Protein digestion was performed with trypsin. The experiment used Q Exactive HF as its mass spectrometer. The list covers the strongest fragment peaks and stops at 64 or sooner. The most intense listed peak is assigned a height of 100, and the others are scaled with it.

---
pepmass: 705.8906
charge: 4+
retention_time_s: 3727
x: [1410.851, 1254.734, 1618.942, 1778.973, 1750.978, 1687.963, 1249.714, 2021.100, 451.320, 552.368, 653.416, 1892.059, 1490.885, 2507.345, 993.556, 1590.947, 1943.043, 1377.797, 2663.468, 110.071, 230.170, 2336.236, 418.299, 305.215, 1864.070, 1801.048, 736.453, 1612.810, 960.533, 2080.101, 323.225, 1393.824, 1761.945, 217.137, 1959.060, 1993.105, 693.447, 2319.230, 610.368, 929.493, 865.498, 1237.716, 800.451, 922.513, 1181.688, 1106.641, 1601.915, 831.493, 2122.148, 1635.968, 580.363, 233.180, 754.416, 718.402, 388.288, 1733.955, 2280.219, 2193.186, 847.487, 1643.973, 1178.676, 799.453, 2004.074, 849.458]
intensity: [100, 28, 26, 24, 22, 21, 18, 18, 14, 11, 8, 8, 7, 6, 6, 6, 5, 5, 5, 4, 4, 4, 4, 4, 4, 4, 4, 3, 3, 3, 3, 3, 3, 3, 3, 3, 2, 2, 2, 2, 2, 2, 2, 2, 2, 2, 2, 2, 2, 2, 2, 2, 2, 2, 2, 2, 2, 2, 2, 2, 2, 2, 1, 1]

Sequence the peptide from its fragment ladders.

A precursor at m/z 705.8906 with charge 4+ means a neutral mass of 2819.533 Da.

y series (read from the C-terminus; start 19.018, water plus a proton):
y1 451.320: +432.302 = K(+304.21)
y2 552.368: +101.048 = T
y3 653.416: +101.048 = T
y4 800.451: +147.035 = M(+15.99)
y5 929.493: +129.042 = E
Whole peptide (MH+) minus the last y ion: 1891.05 = a gap, left open

From a start of one proton (1.007), the b ions read from the N-terminal end:
b? 1377.797: +1376.790 = a gap, left open
b? 1490.885: +113.088 = L/I
b? 1618.942: +128.057 = Q
b? 1778.973: +160.031 = C(+57.02)
b? 1892.059: +113.086 = L/I
b? 2021.100: +129.041 = E

Combined: (1376.790 Da)LQC(+57.02)LEM(+15.99)TTK(+304.21). These steps give only the mass of each gap. Any L could be I.

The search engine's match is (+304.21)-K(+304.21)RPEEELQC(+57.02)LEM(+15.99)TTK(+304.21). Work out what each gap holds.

1376.790: (+304.21)-K(+304.21)RPEEE, 1376.791 by calculation
Total: 2819.534 Da calculated, 2819.533 Da from the precursor.

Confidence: confident
Marked peaks:
- 451.32: y1
- 552.37: y2
- 653.42: y3
- 800.45: y4
- 929.49: y5
- 1377.80: b6
- 1490.89: b7
- 1618.94: b8
- 1778.97: b9
- 1892.06: b10
- 2021.10: b11
- 736.45: y4-CH4SO
- 865.50: y5-CH4SO
- 1601.92: b8-NH3
- 1761.95: b9-NH3
- 2004.07: b11-NH3
- 1590.95: a8
- 1750.98: a9
- 1864.07: a10
- 1993.11: a11
- 305.22: intact tag